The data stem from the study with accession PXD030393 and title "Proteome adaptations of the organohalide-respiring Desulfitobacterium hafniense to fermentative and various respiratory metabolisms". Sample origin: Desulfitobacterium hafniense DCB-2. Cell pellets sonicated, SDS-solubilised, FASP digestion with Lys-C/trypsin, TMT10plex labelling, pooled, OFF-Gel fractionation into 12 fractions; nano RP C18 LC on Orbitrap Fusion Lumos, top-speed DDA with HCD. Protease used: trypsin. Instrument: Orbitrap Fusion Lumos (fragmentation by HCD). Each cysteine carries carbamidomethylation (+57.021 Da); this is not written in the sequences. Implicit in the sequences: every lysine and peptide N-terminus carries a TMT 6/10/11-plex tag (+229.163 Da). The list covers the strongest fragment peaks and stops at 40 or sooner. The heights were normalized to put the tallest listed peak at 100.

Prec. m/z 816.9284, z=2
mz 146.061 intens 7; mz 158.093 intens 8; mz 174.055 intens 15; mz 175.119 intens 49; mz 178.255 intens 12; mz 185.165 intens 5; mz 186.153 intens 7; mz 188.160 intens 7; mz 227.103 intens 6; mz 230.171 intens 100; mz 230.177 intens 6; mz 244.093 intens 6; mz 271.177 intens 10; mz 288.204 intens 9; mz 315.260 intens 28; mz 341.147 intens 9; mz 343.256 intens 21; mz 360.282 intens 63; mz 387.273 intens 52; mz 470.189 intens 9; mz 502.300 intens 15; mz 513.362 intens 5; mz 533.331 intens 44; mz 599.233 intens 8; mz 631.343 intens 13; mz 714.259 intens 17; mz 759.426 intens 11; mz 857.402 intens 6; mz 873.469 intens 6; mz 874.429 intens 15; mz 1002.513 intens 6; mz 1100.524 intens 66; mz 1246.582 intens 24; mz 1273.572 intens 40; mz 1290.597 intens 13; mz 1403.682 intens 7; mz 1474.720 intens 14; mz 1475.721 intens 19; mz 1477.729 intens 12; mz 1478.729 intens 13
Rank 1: LW[Trp->Kynurenin]PENEEDVLR (highly likely, 90%)
Mods: oxidation to kynurenine on W2; Chemical formula: C69[13C]4H114N17[15N]O24; Calculated mass: 1631.8358 Da; Mass error: +4.0 ppm; Bonds covered: 9 of 10; From protein: Fructose-1,6-bisphosphatase (Dhaf_4837, B8FZ80); Organism: Desulfitobacterium hafniense; Neutral mass: 1631.842 Da; Order not fixed by the main ion series: P3-E4
Labelled peaks:
mz 146.061 intens 7 [none]; mz 158.093 intens 8 [y1-NH3]; mz 174.055 intens 15 [none]; mz 175.119 intens 49 [y1]; mz 178.255 intens 12 [none]; mz 185.165 intens 5 [none]; mz 186.153 intens 7 [none]; mz 188.160 intens 7 [none]; mz 227.103 intens 6 [internal PE]; mz 230.171 intens 100 [tag ion]; mz 230.177 intens 6 [none]; mz 244.093 intens 6 [internal EN]; mz 271.177 intens 10 [y2-NH3]; mz 288.204 intens 9 [y2]; mz 315.260 intens 28 [a1]; mz 341.147 intens 9 [internal PEN]; mz 343.256 intens 21 [b1]; mz 360.282 intens 63 [none]; mz 387.273 intens 52 [y3]; mz 470.189 intens 9 [internal PENE]; mz 502.300 intens 15 [y4]; mz 513.362 intens 5 [none]; mz 533.331 intens 44 [b2]; mz 599.233 intens 8 [internal PENEE]; mz 631.343 intens 13 [y5]; mz 714.259 intens 17 [internal PENEED]; mz 759.426 intens 11 [b4]; mz 857.402 intens 6 [y7-NH3]; mz 873.469 intens 6 [b5]; mz 874.429 intens 15 [y7]; mz 1002.513 intens 6 [b6]; mz 1100.524 intens 66 [y9]; mz 1246.582 intens 24 [b8]; mz 1273.572 intens 40 [y10-NH3]; mz 1290.597 intens 13 [y10]; mz 1403.682 intens 7 [none]; mz 1474.720 intens 14 [none]; mz 1475.721 intens 19 [none]; mz 1477.729 intens 12 [none]; mz 1478.729 intens 13 [none]